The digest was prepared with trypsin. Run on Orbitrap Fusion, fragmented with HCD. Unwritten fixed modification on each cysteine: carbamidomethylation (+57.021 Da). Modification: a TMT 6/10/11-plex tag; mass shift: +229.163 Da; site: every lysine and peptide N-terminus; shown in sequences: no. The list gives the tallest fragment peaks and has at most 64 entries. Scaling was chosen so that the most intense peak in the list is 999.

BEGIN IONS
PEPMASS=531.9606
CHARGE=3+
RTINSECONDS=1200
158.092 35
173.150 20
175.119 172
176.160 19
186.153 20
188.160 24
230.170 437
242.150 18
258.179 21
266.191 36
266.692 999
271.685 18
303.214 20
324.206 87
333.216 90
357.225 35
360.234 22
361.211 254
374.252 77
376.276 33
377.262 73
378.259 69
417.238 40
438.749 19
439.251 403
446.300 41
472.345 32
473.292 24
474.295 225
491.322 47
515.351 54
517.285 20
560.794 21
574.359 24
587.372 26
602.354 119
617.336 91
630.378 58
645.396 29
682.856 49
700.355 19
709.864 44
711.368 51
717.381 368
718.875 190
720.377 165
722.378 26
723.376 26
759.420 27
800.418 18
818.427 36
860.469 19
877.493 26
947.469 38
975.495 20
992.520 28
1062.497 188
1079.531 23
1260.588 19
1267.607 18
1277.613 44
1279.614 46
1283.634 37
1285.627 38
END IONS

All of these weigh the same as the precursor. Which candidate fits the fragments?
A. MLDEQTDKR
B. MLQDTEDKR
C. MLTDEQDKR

Answer: B

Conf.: 0.99
Peak annotations:
266.692 y2++
230.170 cleaved tag
439.251 y5++
717.381 b4+
361.211 b1+
474.295 b2+
1062.497 b7+
175.119 y1+
602.354 b3+
617.336 y8++
333.216 a1+
324.206 y3++
630.378 y3-NH3+
515.351 y2-NH3+
446.300 a2+
947.469 b6+
818.427 b5+
158.092 y1-NH3+
992.520 y6+
759.420 y4-NH3+
877.493 y5+
473.292 int DK
574.359 a3+
258.179 y2-NH3++
560.794 y7++
975.495 y6-NH3+
700.355 b4-NH3+
860.469 y5-NH3+
242.150 int LQ
800.418 b5-H2O+